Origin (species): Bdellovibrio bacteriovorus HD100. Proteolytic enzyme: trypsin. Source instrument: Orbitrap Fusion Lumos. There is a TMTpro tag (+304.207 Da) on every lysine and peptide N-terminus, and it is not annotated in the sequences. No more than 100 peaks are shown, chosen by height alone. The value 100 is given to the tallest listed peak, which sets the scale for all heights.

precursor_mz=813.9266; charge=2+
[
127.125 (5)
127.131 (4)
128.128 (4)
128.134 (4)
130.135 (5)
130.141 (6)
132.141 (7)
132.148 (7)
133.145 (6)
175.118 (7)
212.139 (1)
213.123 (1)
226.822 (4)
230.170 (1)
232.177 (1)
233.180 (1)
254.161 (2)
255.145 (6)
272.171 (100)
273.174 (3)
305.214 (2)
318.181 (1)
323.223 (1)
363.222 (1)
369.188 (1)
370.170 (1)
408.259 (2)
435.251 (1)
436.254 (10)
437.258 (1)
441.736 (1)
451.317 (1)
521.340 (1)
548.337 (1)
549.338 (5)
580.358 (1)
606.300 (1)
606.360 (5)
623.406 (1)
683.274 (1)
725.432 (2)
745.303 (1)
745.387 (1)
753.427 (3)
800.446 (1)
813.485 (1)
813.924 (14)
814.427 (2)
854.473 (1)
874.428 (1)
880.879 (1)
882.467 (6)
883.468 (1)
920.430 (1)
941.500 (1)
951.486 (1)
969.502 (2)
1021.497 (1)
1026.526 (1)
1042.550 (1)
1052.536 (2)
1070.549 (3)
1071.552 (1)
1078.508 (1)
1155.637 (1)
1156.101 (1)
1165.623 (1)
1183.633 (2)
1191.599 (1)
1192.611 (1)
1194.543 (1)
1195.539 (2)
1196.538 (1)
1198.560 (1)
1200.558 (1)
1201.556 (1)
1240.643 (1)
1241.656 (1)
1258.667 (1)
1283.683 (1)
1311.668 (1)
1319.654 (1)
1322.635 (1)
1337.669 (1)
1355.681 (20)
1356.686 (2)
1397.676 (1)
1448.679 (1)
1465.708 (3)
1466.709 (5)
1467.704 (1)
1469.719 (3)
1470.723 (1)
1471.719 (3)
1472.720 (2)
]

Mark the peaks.
y1+ +R at 175.12; y2+ +P at 272.17; y7+ at 745.39; y8+ +E at 874.43; y9+ +F at 1021.50; y10+ +G at 1078.51; y11+ +L at 1191.60; b1+ +M at 436.25; b2+ +L at 549.34; b3+ +G at 606.36; b4+ +F at 753.43; b5+ +E at 882.47; b6+ +S at 969.50; b7+ +T at 1070.55; b8+ +I at 1183.63; b9+ +G at 1240.64; b10+ +D at 1355.68; y2-H2O+ at 254.16; y2-NH3+ at 255.15; y3-H2O+ at 369.19; y3-NH3+ at 370.17; b6-H2O+ at 951.49; b7-H2O+ at 1052.54; b8-H2O+ at 1165.62; b10-H2O+ at 1337.67; a1+ at 408.26; a2+ at 521.34; a4+ at 725.43; a5+ at 854.47; a7+ at 1042.55; a8+ at 1155.64; precursor++ at 813.92; internal LGF at 318.18; intact tag at 305.21; reporter ion at 127.13; reporter ion at 127.13; reporter ion at 128.13; reporter ion at 128.13; reporter ion at 130.14; reporter ion at 130.14; reporter ion at 132.14; reporter ion at 132.15; reporter ion at 133.15; y2+ isotope at 273.17; b1+ isotope at 437.26; precursor++ isotope at 814.43; b5+ isotope at 883.47; b7+ isotope at 1071.55; y11+ isotope at 1192.61; b9+ isotope at 1241.66; b10+ isotope at 1356.69

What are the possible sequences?
MLGFESTIGDPR
Assignment confidence: 0.99
Other possibilities: none close